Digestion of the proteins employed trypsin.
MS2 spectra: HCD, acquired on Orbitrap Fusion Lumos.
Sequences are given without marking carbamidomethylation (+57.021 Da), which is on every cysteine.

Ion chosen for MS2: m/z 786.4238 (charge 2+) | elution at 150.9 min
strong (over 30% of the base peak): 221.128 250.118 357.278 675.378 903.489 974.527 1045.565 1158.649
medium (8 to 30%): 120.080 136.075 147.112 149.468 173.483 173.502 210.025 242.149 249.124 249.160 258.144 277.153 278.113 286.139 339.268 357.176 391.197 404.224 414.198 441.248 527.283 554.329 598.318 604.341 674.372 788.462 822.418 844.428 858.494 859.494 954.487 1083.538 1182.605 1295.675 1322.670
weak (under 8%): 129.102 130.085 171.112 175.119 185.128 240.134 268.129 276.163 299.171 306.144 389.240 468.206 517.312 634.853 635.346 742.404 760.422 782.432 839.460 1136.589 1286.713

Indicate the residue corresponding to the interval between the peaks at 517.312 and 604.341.
The gap is 87.029, which matches serine (S), residue mass 87.032.

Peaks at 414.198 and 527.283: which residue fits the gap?
Measured gap 113.085 versus residue mass 113.084: a match to leucine or isoleucine (L/I).

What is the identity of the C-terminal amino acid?
The residue is arginine (R).

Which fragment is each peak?
y1 +R: 175.119
y2 +T: 276.163
y3 +Q: 404.224
y4 +L: 517.312
y5 +S: 604.341
y6 +A: 675.378
y7 +I: 788.462
y8 +D: 903.489
y9 +A: 974.527
y10 +A: 1045.565
y11 +L: 1158.649
y12 +Q: 1286.713
b3 +DGL: 286.139
b4 +Q: 414.198
b5 +L: 527.283
b6 +A: 598.318
y12-H2O²⁺: 634.853
y12-NH3²⁺: 635.346
b3-H2O: 268.129
a3: 258.144
internal GL: 171.112
internal LA: 185.128
internal LQ: 242.149
internal GLQ: 299.171

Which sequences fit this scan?
1. DGLQLAADIASLQTR | almost certain
Another precursor seems to contribute: NYIVEDGDIIFFK, 2+, precursor 786.90. Ions: y1 147.112, b2 278.113, b3 391.197, y3 441.248, y7 839.460, y8 954.487, y9 1083.538, y10 1182.605